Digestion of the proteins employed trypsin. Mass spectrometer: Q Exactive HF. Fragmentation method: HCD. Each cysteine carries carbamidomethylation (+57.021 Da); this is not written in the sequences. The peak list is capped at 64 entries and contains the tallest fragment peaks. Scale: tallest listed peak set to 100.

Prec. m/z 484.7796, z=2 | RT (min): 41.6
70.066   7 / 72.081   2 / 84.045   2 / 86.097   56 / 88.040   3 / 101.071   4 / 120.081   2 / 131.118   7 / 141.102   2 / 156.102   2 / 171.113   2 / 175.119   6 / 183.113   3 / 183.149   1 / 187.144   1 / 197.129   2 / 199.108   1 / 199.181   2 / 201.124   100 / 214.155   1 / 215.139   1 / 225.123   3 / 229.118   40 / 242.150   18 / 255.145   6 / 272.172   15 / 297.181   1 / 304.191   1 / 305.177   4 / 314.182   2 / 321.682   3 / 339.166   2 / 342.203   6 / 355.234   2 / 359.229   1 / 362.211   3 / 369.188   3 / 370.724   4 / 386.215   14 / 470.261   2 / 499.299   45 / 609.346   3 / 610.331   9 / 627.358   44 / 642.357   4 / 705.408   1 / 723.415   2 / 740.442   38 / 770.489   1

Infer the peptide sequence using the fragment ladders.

The precursor is at m/z 484.7796, its charge is 2+, and its neutral mass is 967.545 Da.

y ions read from the C-terminal end; the starting point is water plus a proton (19.018):
y1 175.119: +156.101 = R
y2 272.172: +97.053 = P
y3 386.215: +114.043 = N
y4 499.299: +113.084 = L/I
y5 627.358: +128.059 = Q
y6 740.442: +113.084 = L/I
From the last y ion up to MH+: 228.11 = tentatively D + L/I, or E + V, or M + P, order unknown

From the N-terminus, the b series, with one proton (1.007) as its origin:
b2 229.118: +228.111 = tentatively D + L/I, or E + V, or M + P, order unknown
b3 342.203: +113.085 = L/I
b4 470.261: +128.058 = Q

Result: <gap 228.111>LQLNPR, incomplete where a mass is shown. Leu and Ile weigh the same, so both are written L.

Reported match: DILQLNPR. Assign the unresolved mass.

The gap of 228.111 is DI, calculated 228.111.
Peptide mass: 967.545 Da (calculated).

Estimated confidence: 0.99
Peak labels: 175.119 is y1, 272.172 is y2, 386.215 is y3, 499.299 is y4, 627.358 is y5, 314.182 is y5^2, 740.442 is y6, 370.724 is y6^2, 229.118 is b2, 342.203 is b3, 470.261 is b4, 255.145 is y2-NH3, 369.188 is y3-NH3, 610.331 is y5-NH3, 723.415 is y6-NH3, 362.211 is y6-NH3^2, 88.040 is a1, 201.124 is a2, 214.155 is LQ-CO internal, 242.150 is LQ internal, 355.234 is ILQ internal, 70.066 is P immonium, 84.045 is Q-NH3 immonium, 86.097 is L/I immonium, 101.071 is Q immonium